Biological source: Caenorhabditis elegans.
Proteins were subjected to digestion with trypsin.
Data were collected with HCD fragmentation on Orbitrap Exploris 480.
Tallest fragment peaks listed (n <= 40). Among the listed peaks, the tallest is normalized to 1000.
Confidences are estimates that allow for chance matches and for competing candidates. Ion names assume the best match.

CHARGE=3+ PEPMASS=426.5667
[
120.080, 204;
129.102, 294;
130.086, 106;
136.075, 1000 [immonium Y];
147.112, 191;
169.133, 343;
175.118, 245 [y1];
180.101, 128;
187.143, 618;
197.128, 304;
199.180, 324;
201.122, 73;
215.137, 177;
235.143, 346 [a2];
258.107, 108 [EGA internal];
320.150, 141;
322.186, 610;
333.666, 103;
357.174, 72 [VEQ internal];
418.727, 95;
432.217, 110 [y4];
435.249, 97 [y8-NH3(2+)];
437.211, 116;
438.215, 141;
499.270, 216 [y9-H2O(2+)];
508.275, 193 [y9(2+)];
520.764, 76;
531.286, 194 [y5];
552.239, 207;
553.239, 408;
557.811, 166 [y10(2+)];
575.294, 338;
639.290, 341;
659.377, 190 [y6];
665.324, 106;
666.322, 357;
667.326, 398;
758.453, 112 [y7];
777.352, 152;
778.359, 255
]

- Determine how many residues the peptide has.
  11 residues in total.

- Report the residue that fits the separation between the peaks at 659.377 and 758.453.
  The peaks are 99.076 apart, matching valine (V) with residue mass 99.068.

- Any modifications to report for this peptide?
  No.

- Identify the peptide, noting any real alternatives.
    YVEQVKVEGAR, firm

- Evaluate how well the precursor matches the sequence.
  Referenced to the computed m/z of 426.5665, the error is +0.6 ppm.

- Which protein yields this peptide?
  Troponin T (mup-2, Q27371), residues 362 to 372.

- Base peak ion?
  You are looking at immonium Y at m/z 136.075, which corresponds to the immonium ion of tyrosine.